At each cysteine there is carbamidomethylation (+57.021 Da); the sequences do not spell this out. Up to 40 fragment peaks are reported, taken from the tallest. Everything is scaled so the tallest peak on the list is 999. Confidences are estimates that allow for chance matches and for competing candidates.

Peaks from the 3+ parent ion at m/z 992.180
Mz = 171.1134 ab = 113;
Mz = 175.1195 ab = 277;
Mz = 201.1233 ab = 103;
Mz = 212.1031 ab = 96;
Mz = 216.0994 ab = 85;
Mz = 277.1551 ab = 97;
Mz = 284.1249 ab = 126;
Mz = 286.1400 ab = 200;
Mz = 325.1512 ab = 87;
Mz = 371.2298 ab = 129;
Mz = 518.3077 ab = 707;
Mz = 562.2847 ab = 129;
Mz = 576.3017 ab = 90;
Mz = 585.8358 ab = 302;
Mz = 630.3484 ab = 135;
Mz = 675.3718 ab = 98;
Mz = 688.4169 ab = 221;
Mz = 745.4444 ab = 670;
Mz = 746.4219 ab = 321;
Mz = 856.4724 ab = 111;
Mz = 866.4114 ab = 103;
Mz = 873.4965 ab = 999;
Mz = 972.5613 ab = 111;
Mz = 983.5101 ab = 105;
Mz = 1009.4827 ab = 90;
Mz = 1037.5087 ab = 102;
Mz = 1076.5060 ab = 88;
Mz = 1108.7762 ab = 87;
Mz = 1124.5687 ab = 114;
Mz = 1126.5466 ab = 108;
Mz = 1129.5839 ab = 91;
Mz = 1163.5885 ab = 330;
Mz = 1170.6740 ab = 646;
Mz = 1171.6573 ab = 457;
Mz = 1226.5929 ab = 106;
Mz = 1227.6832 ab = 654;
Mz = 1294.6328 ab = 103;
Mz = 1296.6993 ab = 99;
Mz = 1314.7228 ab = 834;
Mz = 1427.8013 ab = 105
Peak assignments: y8 = 873.4965, y13 = 1314.7228, y4 = 518.3077, y7 = 745.4444, y12 = 1227.6832, y11 = 1170.6740, y11++ = 585.8358, y1 = 175.1195, y6 = 688.4169, b3 = 286.1400, b5 = 562.2847, b10 = 1124.5687, b2 = 171.1134, y9 = 972.5613, y8-NH3 = 856.4724, y14 = 1427.8013, b12-H2O = 1294.6328, internal-IS = 201.1233, y13-H2O = 1296.6993, b6 = 675.3718, internal-IY = 277.1551, internal-SQ = 216.0994
Candidate peptides:
1. VADIYLASQYTSYAISGPTVQGGLPVFR isolated at M+1 (more likely than not)
2. VADIYLASQ[+0.9840]YTSYAISGPTVQGGLPVFR (less likely)
Taxon: Homo sapiens; Measured neutral mass: 2973.518 Da (M+1 peak)

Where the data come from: Taxon: Homo sapiens. Recorded for this sample: material: monocyte culture supernatant (secretome); method: SDS-PAGE in-gel digest, nanoLC-MS/MS Q Exactive HCD, label-free. The peptides result from digestion with trypsin. The method of fragmentation was HCD.